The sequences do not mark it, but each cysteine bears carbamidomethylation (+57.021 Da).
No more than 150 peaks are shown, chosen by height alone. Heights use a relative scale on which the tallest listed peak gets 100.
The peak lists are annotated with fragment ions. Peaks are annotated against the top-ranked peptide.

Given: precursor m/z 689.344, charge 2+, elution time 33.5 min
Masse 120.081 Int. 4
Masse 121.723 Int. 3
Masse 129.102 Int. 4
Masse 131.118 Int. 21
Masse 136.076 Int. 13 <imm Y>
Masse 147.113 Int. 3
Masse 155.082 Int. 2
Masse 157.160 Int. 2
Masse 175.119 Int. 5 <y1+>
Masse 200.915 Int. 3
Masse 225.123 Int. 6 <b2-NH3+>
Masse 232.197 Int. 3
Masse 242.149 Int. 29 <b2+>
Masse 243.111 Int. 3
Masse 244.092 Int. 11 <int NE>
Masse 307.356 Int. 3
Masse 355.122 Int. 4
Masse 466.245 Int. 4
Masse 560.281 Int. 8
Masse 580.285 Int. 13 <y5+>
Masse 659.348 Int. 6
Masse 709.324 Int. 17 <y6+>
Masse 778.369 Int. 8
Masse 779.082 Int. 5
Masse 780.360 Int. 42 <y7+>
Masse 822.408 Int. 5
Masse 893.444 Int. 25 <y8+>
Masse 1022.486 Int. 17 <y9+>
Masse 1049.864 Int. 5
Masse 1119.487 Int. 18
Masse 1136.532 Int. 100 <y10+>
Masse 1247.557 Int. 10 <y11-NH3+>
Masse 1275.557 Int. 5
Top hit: LQNELAENAGYR
Confidence: almost certain
Close rivals: nothing close
PTMs: none
Formula: C58H92N18O21
Monoisotopic mass: 1376.6684 Da
Explained intensity: 71%
Bond coverage: 7 of 11
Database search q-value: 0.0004
Observed mass: 1376.673 Da
Residues whose order the peaks leave open: L1-Q2, N8-Y11

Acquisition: Taxon: Paramecium tetraurelia. Protein cleavage by trypsin. The instrument was timsTOF Pro 2.